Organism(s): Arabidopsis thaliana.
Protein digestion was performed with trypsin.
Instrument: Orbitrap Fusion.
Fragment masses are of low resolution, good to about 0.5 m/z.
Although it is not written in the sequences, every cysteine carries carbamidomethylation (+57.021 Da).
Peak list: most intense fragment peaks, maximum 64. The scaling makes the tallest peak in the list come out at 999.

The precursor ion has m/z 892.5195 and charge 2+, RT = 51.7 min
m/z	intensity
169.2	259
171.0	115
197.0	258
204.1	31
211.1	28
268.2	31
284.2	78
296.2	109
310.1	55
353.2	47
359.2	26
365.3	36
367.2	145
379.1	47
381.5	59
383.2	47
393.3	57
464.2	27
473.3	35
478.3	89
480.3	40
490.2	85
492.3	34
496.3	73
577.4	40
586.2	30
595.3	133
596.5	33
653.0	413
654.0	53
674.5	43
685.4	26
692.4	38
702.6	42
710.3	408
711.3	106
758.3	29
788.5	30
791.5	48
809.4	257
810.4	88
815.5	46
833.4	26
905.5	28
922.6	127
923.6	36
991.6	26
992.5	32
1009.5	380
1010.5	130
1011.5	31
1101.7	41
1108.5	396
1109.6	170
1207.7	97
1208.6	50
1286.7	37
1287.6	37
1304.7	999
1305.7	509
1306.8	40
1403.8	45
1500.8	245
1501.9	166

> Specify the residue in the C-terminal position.
Lysine [K].

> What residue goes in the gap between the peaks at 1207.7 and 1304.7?
For a gap of 97.0, the match is proline (P), with residue mass 97.1.

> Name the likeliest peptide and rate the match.
VAIPVPVVSLVGYTNAGK
Reliability: 99%

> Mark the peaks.
ion	m/z
b2+	171.0
y2+	204.1
b3+	284.2
a4+	353.2
y5-NH3+	473.3
b5+	480.3
y5+	490.2
b6+	577.4
y12-H2O++	595.3
y13++	653.0
y7-H2O+	692.4
y14++	702.6
y7+	710.3
y7+ 13C	711.3
y8+	809.4
y8+ 13C	810.4
y9-NH3+	905.5
y9+	922.6
y9+ 13C	923.6
y10-H2O+	991.6
y10-NH3+	992.5
y10+	1009.5
y10+ 13C	1010.5
y11+	1108.5
y11+ 13C	1109.6
y12+	1207.7
y12+ 13C	1208.6
y13-H2O+	1286.7
y13+	1304.7
y13+ 13C	1305.7
y14+	1403.8
y15+	1500.8
y15+ 13C	1501.9